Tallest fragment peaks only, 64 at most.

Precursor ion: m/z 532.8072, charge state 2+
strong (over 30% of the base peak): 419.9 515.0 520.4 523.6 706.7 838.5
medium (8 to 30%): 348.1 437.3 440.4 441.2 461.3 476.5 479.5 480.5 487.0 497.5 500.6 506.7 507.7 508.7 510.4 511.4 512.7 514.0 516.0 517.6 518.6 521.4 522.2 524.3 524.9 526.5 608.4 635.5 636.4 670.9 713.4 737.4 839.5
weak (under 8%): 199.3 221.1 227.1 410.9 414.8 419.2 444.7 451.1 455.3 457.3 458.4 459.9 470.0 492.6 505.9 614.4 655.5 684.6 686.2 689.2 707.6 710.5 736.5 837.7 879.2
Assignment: LITEEASK(+8.01)R(+10.01) (very strong)
PTMs: a heavy SILAC label on K8 and a heavy SILAC label on R9
Precursor error: +0.6 ppm
Bonds covered: 5 of 8
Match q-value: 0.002
Protein match: Isocitrate dehydrogenase [NAD] subunit alpha, mitochondrial (Idh3a, Q9D6R2)
Location: 170-178
Species: Mus musculus
Precursor neutral mass: 1063.600 Da
Matched peaks:
ion	m/z
y4	479.5
y5 +E	608.4
y6 +E	737.4
y7 +T	838.5
y7(2+)	419.9
y8(2+) +I	476.5
b2 +LI	227.1
b4 +TE	457.3
y4-18	461.3
a2	199.3
prec-18(2+)	523.6
y4 M+1	480.5
y7 M+1	839.5

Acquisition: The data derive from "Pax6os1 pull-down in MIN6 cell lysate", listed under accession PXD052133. Taxonomy: Mus musculus. Recorded for this sample: strain: MIN6; material: cell lysate; treatment: RNA pull-down; bait: Pax6os1 (heavy) mixed with Slc16a1 3' UTR control (light). The digest was prepared with trypsin. Spectra were acquired by CID fragmentation; the instrument was Orbitrap Fusion. Expect fragment mass errors of up to 0.5 m/z.